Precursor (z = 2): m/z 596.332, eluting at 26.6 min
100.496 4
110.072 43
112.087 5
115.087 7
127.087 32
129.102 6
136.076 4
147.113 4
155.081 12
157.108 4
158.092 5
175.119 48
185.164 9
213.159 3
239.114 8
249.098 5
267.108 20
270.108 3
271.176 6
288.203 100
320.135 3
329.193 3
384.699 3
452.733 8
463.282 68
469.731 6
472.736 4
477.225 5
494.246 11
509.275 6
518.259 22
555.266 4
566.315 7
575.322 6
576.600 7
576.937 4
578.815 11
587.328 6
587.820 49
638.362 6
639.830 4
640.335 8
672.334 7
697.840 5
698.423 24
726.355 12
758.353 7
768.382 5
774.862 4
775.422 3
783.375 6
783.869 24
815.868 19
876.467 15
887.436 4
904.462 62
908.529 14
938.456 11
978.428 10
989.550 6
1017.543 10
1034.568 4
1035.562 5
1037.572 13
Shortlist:
1. HEARPLAELR	99%
PTMs: none
Calculated mass: 1190.6520 Da
Explained intensity: 65%
Cleavages seen: 5 of 9
Taxon: Homo sapiens
Precursor neutral mass: 1190.649 Da
Order not shown by the fragments: H1-E2, A3-R4, P5-A7
Labelled peaks: y2 (288.203) | y8++ (463.282) | b8 (904.462) | p-NH3++ (587.820) | y1 (175.119) | H immonium (110.072) | y6 (698.423) | b2 (267.108) | a8 (876.467) | y8-NH3 (908.529) | y9-NH3 (1037.572) | b4 (494.246) | b9 (1017.543) | a2 (239.114) | b8++ (452.733) | y2-NH3 (271.176) | p-H2O++ (587.328) | b9++ (509.275) | a9 (989.550) | b2-H2O (249.098) | y1-NH3 (158.092) | b4-NH3 (477.225) | R-NH3 immonium (112.087) | b8-NH3 (887.436) | y1-H2O (157.108) | b3-H2O (320.135) | b7 (775.422)

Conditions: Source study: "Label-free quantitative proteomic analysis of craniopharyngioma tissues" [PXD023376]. Sample organism: Homo sapiens. Label-free proteomic comparison of the two craniopharyngioma subtypes, adamantinomatous (ACP) and papillary (PCP), using frozen tumor tissue. Six ACP and six PCP tumors were each analysed by single-run LC-MS/MS to find subtype-associated protein changes. Sample conditions: material: tumor tissue; clinical group: papillary craniopharyngioma. Enzyme: trypsin. Mass spectrometer Q Exactive Plus, fragmentation HCD.